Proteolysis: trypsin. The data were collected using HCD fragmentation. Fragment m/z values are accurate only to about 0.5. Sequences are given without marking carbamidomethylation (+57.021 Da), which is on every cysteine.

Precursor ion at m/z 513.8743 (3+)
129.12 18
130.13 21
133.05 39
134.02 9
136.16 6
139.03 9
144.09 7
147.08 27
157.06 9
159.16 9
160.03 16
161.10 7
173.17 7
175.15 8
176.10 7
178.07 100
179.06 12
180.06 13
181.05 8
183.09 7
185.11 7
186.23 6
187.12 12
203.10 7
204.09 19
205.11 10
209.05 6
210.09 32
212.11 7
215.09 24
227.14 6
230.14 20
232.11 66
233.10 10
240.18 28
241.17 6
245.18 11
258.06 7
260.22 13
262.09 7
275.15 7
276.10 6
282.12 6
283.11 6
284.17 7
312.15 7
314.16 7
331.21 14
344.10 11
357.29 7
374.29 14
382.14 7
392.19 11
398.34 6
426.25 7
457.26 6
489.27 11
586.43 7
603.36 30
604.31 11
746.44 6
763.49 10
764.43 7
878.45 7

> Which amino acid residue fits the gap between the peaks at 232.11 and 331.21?
Between the peaks lies a gap of 99.10, matching valine (V), for which the residue mass is 99.07.

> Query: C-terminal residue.
Lysine, symbol K.

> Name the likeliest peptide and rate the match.
ACVSDEDCNDNLK
Confidence: firm

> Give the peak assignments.
232.11 (b2+), 210.09 (b4++), 603.36 (y5+), 147.08 (y1+), 130.13 (y1-NH3+), 204.09 (a2+), 129.12 (y1-H2O+), 374.29 (y3+), 331.21 (b3+), 260.22 (y2+), 489.27 (y4+), 245.18 (y4++), 604.31 (y5+ iso1), 763.49 (y6+), 878.45 (y7+), 357.29 (y3-NH3+), 764.43 (y6+ iso1), 382.14 (y6++)

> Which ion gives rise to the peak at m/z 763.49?
m/z 763.49 is y6+: the last 6 residues (CNDNLK), charge 1+.

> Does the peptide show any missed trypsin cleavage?
No site was missed.